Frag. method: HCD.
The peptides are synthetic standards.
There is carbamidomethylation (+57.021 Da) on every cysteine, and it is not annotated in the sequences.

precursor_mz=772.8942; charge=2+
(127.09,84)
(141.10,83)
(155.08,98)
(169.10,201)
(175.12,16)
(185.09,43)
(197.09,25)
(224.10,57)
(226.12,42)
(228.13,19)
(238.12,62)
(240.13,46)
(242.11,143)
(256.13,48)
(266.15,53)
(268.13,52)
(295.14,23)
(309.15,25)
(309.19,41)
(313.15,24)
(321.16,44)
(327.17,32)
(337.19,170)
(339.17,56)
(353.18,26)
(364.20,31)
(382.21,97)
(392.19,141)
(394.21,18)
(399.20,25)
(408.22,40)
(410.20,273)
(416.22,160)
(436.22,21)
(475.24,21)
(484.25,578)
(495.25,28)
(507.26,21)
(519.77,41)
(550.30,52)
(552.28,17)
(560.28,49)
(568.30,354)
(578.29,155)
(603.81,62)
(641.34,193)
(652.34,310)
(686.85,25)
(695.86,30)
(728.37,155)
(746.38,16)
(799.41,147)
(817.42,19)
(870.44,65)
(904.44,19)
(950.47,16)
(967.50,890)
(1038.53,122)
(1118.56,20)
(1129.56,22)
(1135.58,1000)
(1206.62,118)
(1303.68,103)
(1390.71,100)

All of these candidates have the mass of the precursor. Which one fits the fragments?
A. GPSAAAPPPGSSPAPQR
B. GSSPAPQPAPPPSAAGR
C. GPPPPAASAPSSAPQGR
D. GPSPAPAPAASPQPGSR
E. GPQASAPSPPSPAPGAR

GPSPAPAPAASPQPGSR (D).

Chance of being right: 99%
Ion assignments: 127.09: a2; 141.10: PA-CO internal; 155.08: b2; 169.10: PA internal; 175.12: y1; 185.09: PS internal; 224.10: b3-H2O; 226.12: PQ internal; 238.12: SPA-H2O internal; 240.13: APA internal; 242.11: b3; 256.13: SPA internal; 266.15: PAP internal; 295.14: SPQ-H2O internal; 313.15: SPQ internal; 321.16: b4-H2O; 327.17: PAAS internal; 337.19: PAPA internal; 339.17: b4; 353.18: PSPA internal; 382.21: a5; 392.19: b5-H2O; 399.20: y4-NH3; 408.22: PAPAA internal; 410.20: b5; 416.22: y4; 475.24: y10-H2O²⁺; 484.25: y10²⁺; 495.25: PAPAAS internal; 507.26: b6; 519.77: y11²⁺; 550.30: a7; 552.28: PAASPQ internal; 560.28: b7-H2O; 568.30: y12²⁺; 578.29: b7; 603.81: y13²⁺; 641.34: y6; 652.34: y14²⁺; 686.85: y15-H2O²⁺; 695.86: y15²⁺; 728.37: y7; 746.38: b9; 799.41: y8; 817.42: b10; 870.44: y9; 904.44: b11; 950.47: y10-NH3; 967.50: y10; 1038.53: y11; 1118.56: y12-NH3; 1129.56: b13; 1135.58: y12; 1206.62: y13; 1303.68: y14; 1390.71: y15